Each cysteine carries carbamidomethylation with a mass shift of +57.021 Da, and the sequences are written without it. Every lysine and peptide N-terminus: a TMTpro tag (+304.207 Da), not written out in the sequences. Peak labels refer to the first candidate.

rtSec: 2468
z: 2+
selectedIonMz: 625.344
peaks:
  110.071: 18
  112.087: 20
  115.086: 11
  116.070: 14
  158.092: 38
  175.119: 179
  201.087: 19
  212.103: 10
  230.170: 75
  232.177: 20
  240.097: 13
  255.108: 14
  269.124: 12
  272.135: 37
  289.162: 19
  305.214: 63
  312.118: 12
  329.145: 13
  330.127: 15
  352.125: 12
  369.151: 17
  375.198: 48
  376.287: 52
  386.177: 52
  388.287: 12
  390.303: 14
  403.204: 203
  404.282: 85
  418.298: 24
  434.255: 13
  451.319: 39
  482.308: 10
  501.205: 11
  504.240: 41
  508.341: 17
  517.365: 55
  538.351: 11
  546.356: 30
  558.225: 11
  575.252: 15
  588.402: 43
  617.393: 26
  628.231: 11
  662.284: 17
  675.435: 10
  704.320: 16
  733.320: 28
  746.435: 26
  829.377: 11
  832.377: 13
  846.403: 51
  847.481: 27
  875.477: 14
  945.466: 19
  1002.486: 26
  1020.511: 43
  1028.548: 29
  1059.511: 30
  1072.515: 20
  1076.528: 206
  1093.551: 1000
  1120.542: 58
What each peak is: y1+ at 175.119; y2+ at 289.162; y3+ at 403.204; y5+ at 575.252; y6+ at 662.284; y7+ at 733.320; y8+ at 846.403; b1+ at 404.282; b2+ at 517.365; b3+ at 588.402; b4+ at 675.435; b6+ at 847.481; y1-NH3+ at 158.092; y2-NH3+ at 272.135; y3-NH3+ at 386.177; y4-NH3+ at 501.205; y5-NH3+ at 558.225; y8-NH3+ at 829.377; a1+ at 376.287; imm. R-NH3 at 112.087; cleaved tag at 305.214
First choice: VLASGDNNR (prob. 99%)
Modified residues: only the fixed ones; Theoretical neutral mass: 1248.6747 Da; Explained intensity: 33%; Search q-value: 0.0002

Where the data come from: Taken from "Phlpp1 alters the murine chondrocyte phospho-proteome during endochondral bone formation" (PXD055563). The specimen is from Mus musculus. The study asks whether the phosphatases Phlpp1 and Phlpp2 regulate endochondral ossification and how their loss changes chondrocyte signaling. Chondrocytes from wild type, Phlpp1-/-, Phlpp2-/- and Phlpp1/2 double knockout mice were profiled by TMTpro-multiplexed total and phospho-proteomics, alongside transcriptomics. Sample details: material: chondrocytes; extract: total protein (unenriched); fraction: 03. Peptides were produced with trypsin as the protease. Tandem mass spectra were obtained on Orbitrap Fusion Lumos.